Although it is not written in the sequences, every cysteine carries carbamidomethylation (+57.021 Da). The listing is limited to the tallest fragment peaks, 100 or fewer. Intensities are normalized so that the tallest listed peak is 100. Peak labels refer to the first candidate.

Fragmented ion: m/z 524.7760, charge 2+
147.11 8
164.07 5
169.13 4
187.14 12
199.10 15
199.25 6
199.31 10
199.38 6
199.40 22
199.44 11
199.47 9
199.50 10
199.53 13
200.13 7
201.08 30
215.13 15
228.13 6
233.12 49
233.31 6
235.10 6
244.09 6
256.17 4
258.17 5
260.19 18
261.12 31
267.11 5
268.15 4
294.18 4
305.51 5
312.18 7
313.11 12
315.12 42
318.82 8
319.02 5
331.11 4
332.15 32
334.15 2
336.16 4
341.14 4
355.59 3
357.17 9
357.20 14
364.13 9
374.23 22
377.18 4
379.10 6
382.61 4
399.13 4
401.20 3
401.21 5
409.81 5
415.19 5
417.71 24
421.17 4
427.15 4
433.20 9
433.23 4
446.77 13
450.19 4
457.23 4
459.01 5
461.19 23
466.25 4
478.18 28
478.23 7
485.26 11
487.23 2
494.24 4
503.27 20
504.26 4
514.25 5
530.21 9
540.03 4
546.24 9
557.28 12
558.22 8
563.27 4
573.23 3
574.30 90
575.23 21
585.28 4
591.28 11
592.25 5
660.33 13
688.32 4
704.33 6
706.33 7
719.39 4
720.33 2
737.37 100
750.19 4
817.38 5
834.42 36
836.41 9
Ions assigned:
ion	m/z
y1	147.11
a2	187.14
b2	215.13
y2	260.19
b3-H2O	294.18
b3	312.18
internal-AEN	315.12
internal-PYA	332.15
y3-NH3	357.20
y3	374.23
y7²⁺	417.71
internal-TPYA	433.20
b4-H2O	457.23
internal-PYAE	461.19
internal-YAEN	478.18
y4-H2O	485.26
y4	503.27
y5-NH3	557.28
y5	574.30
internal-PYAEN	575.23
internal-PYAENL	688.32
y6-NH3	720.33
y6	737.37
y7-NH3	817.38
y7	834.42
Interpretation: LTPYAENLK (confidence 0.99)
Mods: none; Molecular formula: C48H77N11O15; Monoisotopic mass: 1047.5601 Da; Error: -21.5 ppm; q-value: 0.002; Observed mass: 1047.537 Da; Residues whose order the peaks leave open: L1-T2

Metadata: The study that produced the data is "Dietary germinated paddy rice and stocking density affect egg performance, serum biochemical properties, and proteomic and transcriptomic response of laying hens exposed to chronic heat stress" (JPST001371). Sample: Gallus gallus. The sample: strain: Hy-line Brown; material: serum; heat stress: chronic cyclic 27-35 °C; method: nanoLC-MS/MS Q-TOF positive mode. The protease used was trypsin.